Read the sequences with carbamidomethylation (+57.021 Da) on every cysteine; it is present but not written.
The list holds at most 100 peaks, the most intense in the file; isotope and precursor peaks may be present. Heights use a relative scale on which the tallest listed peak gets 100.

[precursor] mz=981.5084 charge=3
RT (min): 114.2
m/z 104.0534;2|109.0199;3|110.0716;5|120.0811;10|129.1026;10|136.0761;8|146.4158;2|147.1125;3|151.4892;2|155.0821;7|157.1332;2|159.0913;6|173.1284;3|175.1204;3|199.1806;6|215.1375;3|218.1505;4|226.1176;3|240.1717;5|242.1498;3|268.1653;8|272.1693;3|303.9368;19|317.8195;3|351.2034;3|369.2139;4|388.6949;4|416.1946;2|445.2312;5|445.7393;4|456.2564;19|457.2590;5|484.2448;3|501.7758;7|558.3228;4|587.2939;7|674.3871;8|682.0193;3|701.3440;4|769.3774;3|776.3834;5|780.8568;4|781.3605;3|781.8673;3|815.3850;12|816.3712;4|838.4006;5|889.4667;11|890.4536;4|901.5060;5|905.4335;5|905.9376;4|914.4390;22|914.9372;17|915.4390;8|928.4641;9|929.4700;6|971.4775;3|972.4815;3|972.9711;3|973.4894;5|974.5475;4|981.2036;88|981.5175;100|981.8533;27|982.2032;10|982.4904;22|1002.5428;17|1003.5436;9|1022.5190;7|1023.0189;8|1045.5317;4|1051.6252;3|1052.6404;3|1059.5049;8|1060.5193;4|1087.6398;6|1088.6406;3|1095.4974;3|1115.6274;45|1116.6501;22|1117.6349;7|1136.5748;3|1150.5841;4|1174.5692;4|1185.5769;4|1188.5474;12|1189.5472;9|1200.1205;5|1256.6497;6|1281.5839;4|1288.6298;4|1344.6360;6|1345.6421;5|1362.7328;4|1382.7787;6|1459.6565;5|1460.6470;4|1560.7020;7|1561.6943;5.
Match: RVPFM(ox)ELIIPGITN(deam)GVEMLNNMPSPR, fair / RVP(ox)FMELIIPGITN(deam)GVEMLNNMPSPR, speculative
Protein: Sulfotransferase 1 family member D1 (Sult1d1, Q3UZZ6)
Location: 78-103
Taxon: Mus musculus
Assigned peaks, assuming the first: 175.12 -> y1, 272.17 -> y2, 456.26 -> y4, 587.29 -> y5, 701.34 -> y6, 815.39 -> y7, 928.46 -> y8, 1059.50 -> y9, 1188.55 -> y10, 1344.64 -> y12, 1459.66 -> y13, 1560.70 -> y14, 780.86 -> y14++, 914.44 -> y17++, 929.47 -> y25+++, 776.38 -> b6, 388.69 -> b6++, 889.47 -> b7, 445.23 -> b7++, 1002.54 -> b8, 501.78 -> b8++, 1115.63 -> b9, 558.32 -> b9++, 1382.78 -> b12, 905.43 -> y17-H2O++, 120.08 -> b2-NH3++, 1051.63 -> b9-CH4SO, 974.55 -> a8, 155.08 -> internal PG, 215.14 -> internal IT, 268.17 -> internal IPG, 369.21 -> internal PGIT, 104.05 -> M immonium, 457.26 -> y4 isotope, 781.36 -> y14++ isotope, 781.87 -> y14++ 2nd isotope, 905.94 -> y17-H2O++ isotope, 914.94 -> y17++ isotope, 915.44 -> y17++ 2nd isotope, 1003.54 -> b8 isotope, 1189.55 -> y10 isotope, 1345.64 -> y12 isotope, 1561.69 -> y14 isotope

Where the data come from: The sample derives from Mus musculus. Recorded for this sample: genotype: wild type; health: healthy. The digestion used trypsin. These are HCD spectra acquired on Q Exactive HF-X.